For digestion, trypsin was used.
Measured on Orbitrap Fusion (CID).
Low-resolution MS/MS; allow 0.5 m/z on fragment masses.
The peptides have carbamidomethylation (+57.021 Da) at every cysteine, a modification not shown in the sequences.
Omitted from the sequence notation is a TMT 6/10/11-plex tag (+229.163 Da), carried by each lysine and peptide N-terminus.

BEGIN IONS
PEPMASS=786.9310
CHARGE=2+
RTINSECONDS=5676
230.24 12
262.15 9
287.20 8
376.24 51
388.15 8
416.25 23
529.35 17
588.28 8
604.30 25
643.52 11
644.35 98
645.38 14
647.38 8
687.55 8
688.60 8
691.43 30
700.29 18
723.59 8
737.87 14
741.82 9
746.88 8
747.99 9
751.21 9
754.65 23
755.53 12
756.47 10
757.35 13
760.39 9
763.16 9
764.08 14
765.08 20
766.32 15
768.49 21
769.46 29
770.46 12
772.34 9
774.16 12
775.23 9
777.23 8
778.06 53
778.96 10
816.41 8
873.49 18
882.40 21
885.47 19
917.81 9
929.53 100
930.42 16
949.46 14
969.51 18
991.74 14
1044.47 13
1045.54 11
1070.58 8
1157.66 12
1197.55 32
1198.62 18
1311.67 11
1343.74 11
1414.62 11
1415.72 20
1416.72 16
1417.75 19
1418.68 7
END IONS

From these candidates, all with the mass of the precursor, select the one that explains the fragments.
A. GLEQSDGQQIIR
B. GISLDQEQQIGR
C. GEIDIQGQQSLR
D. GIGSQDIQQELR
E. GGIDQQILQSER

The answer is C.

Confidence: 0.98
Marked peaks: [(816.41, "y7"), (929.53, "y8"), (1044.47, "y9"), (1157.66, "y10"), (287.20, "b1"), (416.25, "b2"), (529.35, "b3"), (644.35, "b4"), (757.35, "b5"), (885.47, "b6"), (1070.58, "b8"), (388.15, "a2"), (778.06, "precursor-H2O 2+"), (645.38, "b4 13C"), (930.42, "y8 13C")]